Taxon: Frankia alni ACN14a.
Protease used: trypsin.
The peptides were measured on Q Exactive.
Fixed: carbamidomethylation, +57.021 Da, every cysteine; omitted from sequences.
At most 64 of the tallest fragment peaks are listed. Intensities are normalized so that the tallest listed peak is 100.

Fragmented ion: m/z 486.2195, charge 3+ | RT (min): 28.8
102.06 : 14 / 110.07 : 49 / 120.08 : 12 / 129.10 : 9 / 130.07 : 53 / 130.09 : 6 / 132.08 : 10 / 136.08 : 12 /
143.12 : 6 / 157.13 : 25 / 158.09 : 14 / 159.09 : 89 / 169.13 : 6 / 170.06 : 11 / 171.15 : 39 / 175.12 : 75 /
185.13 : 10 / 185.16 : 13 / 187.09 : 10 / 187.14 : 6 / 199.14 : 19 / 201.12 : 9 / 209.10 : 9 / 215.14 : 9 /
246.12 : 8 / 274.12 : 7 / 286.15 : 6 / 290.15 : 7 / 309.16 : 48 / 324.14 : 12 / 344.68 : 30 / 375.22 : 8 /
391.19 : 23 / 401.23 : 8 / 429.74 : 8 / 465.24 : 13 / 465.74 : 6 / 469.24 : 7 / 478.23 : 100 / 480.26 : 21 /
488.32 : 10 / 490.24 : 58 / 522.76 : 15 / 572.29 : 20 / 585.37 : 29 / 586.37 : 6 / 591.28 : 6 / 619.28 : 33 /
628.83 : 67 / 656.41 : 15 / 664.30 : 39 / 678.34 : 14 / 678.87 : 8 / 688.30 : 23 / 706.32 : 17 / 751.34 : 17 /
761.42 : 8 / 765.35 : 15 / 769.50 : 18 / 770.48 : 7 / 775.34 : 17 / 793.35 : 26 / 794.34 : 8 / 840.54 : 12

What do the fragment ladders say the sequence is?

The 3+ precursor at m/z 486.2195 corresponds to a neutral mass of 1455.637 Da.

y fragments, read from the C-terminus, starting with one water and one proton (19.018):
y1 175.12: +156.10 = R
y2 290.15: +115.03 = D
y3 391.19: +101.04 = T
y4 478.23: +87.04 = S
y5 664.30: +186.07 = W
y6 751.34: +87.04 = S
How far from the last y ion to MH+? 705.30 = residues not identified by this step

Reading the b ions from the N-terminus, with a proton (1.007) as the start:
b ion 375.22: +374.21 = residues not identified by this step
b ion 490.24: +115.02 = D
b ion 619.28: +129.04 = E
b ion 706.32: +87.04 = S
b ion 793.35: +87.03 = S

What the steps support is (374.21 Da)DESSWSTDR; they leave the rest open.

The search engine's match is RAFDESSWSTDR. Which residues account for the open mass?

RAF weighs 374.207, for the gap of 374.21.
The whole peptide comes to 1455.638 Da, against 1455.637 measured.

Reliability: almost certain
Ion assignments: {"102.06": "E immonium", "120.08": "F immonium", "158.09": "y1-NH3", "159.09": "W immonium", "175.12": "y1", "246.12": "int(SW-CO)", "274.12": "int(SW)", "290.15": "y2", "324.14": "y5-NH3²⁺", "375.22": "b3", "391.19": "y3", "478.23": "y4", "490.24": "b4", "619.28": "b5", "664.30": "y5", "688.30": "b6-H2O", "706.32": "b6", "751.34": "y6", "765.35": "a7", "775.34": "b7-H2O", "793.35": "b7"}